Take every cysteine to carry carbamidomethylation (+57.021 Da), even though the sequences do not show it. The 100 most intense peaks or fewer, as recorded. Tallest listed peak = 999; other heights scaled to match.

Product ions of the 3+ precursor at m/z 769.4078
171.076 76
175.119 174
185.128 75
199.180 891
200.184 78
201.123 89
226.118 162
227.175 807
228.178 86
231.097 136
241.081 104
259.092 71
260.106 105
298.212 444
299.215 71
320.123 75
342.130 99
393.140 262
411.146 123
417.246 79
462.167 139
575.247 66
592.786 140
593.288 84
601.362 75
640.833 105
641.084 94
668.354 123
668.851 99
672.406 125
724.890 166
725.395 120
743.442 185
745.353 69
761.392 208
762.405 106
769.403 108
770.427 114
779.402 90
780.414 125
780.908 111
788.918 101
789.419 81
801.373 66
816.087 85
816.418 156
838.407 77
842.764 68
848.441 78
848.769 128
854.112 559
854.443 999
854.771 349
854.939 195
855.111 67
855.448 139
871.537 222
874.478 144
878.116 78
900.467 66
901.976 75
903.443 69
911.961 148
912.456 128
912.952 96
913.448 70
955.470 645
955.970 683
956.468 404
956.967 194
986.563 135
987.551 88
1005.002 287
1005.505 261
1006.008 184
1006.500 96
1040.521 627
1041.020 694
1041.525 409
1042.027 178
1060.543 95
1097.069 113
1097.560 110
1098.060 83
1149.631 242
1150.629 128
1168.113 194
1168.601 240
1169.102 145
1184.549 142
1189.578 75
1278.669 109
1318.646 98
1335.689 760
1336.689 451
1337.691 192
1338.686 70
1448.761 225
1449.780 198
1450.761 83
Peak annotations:
- y1, 175.119
- y3, 417.246
- y5, 601.362
- y6, 672.406
- y7, 743.442
- y8, 871.537
- y9, 986.563
- y10, 1149.631
- y11, 1278.669
- y12, 1335.689
- y12++, 668.354
- y13, 1448.761
- y13++, 724.890
- y14++, 788.918
- y15++, 854.443
- y16++, 911.961
- y17++, 955.470
- y18++, 1005.002
- y19++, 1040.521
- y20++, 1097.069
- b2, 227.175
- b3, 298.212
- y14-NH3++, 780.414
- y16-NH3++, 903.443
- a2, 199.180
- precursor+++, 769.403
- internal LA, 185.128
- internal MQ, 260.106
- internal SDMQ, 462.167
- a2 isotope, 200.184
- b2 isotope, 228.178
- b3 isotope, 299.215
- y12++ isotope, 668.851
- y13++ isotope, 725.395
- y14-NH3++ isotope, 780.908
- y14++ isotope, 789.419
- y15++ isotope, 854.939
- y15++ 2nd isotope, 855.448
- y16++ isotope, 912.456
- y16++ 2nd isotope, 912.952
- y16++ 3rd isotope, 913.448
- y17++ isotope, 955.970
- y17++ 2nd isotope, 956.468
- y17++ 3rd isotope, 956.967
- y18++ isotope, 1005.505
- y18++ 2nd isotope, 1006.008
- y18++ 3rd isotope, 1006.500
- y19++ isotope, 1041.020
- y19++ 2nd isotope, 1041.525
- y19++ 3rd isotope, 1042.027
- y10 isotope, 1150.629
- y12 isotope, 1336.689
- y12 2nd isotope, 1337.691
- y12 3rd isotope, 1338.686
First choice: ILAVSDMQIGEYDKAAALLER (confidence 0.99)
Theoretical neutral mass: 2305.1988 Da; Share of listed intensity explained: 70%; Backbone bonds with an ion: 18 of 20; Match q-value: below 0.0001; Protein match: Membrane endopeptidase (BATR1942_10750, A0ABM5LYW7); Order taken from the database: A17-L18, L19-E20

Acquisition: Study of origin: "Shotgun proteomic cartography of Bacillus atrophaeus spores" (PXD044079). Derived from Bacillus atrophaeus ATCC 9372. The sample: strain: ATCC 9372; material: spores; extract: SDS-PAGE single band, trypsin digest. Digestion protease: trypsin. Instrument | Q Exactive HF.